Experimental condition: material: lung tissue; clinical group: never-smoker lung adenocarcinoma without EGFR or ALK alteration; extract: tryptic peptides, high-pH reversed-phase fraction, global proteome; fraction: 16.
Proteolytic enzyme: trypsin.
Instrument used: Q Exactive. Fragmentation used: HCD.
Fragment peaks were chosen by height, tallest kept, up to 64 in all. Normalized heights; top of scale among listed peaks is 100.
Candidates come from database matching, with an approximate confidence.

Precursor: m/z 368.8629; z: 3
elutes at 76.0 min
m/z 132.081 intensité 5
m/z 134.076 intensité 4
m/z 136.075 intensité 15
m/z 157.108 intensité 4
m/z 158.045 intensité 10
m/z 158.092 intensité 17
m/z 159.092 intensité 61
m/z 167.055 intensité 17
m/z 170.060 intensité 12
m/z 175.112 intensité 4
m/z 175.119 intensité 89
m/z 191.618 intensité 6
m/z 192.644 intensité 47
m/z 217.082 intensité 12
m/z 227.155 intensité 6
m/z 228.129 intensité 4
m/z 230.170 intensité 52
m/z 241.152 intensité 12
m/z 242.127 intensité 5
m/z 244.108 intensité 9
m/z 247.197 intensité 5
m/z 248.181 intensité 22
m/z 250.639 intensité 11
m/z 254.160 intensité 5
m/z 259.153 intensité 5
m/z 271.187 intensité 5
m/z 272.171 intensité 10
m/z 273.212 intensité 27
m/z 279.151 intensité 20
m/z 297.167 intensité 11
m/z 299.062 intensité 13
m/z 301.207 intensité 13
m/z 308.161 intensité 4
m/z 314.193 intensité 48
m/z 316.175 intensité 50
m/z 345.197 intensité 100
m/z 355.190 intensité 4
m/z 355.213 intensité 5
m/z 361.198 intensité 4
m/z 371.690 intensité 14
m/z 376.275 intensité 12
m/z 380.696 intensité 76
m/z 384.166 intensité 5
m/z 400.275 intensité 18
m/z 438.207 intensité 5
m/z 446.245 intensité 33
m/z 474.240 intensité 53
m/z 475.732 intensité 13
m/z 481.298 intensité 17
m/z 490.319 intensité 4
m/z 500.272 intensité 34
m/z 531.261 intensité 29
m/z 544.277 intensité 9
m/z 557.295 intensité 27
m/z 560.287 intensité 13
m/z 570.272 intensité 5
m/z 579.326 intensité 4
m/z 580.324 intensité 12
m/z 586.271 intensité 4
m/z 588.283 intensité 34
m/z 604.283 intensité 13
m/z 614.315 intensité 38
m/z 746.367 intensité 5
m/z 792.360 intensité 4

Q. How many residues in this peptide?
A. Residue count: 7.

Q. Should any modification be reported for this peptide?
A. Yes. Present: a TMT 6/10/11-plex tag on the N-terminus.

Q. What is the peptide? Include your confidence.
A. {"[TMT6plex]-DEGGWRR": "very strong"}

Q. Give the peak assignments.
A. y1-H2O+ at 157.108, y1-NH3+ at 158.092, immonium W at 159.092, y1+ at 175.119, tag ion at 230.170, int GW at 244.108, y3-NH3++ at 250.639, y3++ at 259.153, y4-NH3++ at 279.151, y2-NH3+ at 314.193, y5++ at 316.175, b1+ at 345.197, y6-H2O++ at 371.690, y6++ at 380.696, a2+ at 446.245, b2+ at 474.240, y3-NH3+ at 500.272, b3+ at 531.261, y4-NH3+ at 557.295, a4+ at 560.287, b4-H2O+ at 570.272, b4+ at 588.283, y5-NH3+ at 614.315

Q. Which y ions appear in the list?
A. y1, y3, y5 and y6.

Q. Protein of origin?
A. Eukaryotic translation initiation factor 3 subunit A (EIF3A, Q14152), residues 1244 to 1250.

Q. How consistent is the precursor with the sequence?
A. Theoretical m/z 368.8631; mass error -0.6 ppm.

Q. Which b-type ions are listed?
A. b1, b2, b3 and b4.